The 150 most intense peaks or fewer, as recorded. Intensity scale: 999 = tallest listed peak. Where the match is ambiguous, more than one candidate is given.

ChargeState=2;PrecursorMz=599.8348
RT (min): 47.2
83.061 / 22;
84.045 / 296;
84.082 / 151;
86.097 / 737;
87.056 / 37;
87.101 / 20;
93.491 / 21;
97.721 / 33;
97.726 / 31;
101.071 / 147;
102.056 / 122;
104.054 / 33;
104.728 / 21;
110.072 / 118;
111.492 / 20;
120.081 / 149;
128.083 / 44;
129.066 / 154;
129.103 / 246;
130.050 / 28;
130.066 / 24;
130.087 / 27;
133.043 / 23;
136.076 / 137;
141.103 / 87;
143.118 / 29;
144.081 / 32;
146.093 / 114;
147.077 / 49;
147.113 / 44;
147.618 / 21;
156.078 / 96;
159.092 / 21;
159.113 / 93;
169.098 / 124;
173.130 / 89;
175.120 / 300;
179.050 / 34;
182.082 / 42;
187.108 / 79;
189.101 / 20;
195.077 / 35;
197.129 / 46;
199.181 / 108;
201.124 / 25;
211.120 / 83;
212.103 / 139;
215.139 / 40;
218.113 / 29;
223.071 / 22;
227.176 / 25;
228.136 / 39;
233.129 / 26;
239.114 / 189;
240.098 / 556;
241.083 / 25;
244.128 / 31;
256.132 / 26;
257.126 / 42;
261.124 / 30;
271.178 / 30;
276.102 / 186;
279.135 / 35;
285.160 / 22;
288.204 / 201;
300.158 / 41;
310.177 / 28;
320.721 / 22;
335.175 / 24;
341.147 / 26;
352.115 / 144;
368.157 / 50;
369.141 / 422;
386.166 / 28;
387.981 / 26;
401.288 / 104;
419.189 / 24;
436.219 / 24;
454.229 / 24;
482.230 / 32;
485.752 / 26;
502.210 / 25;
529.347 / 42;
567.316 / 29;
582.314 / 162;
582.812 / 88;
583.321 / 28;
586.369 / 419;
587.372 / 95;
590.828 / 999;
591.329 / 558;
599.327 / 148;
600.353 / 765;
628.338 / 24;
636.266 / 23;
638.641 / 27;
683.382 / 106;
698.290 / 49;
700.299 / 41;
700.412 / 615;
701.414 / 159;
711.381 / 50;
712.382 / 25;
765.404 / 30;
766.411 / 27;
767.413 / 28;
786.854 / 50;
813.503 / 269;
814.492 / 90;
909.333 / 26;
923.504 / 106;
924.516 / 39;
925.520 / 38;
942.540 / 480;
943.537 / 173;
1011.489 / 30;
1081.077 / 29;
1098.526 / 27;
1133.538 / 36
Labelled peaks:
175.120 y1+
288.204 y2+
401.288 y3+
529.347 y4+
586.369 y5+
700.412 y6+
813.503 y7+
942.540 y8+
257.126 b2+
386.166 b3+
271.178 y2-NH3+
683.382 y6-NH3+
239.114 b2-H2O+
240.098 b2-NH3+
368.157 b3-H2O+
369.141 b3-NH3+
482.230 b4-NH3+
101.071 a1+
590.828 p-H2O++
199.181 IL-CO internal
227.176 IL internal
228.136 LN internal
84.045 imm(E-H2O)
86.097 imm(L/I)
87.056 imm(N)
102.056 imm(E)
87.101 imm(L/I) isotope
587.372 y5+ isotope
591.329 p-H2O++ isotope
701.414 y6+ isotope
943.537 y8+ isotope
Peptide call: QQELNGQILR (very strong)
Modified residues: none | Elemental formula: C50H87N17O17 | Mass error: +7.1 ppm | Matched intensity: 57% | Cleavages seen: 8 of 9 | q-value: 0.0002 | Species: Nematostella vectensis

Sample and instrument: The sample material stems from Nematostella vectensis. Sample details: material: whole polyps (3 females pooled); strain: North Carolina population; treatment: control (20 °C, normal conditions). The protein sample was treated with trypsin for digestion. Fragmentation: HCD; instrument: Q Exactive.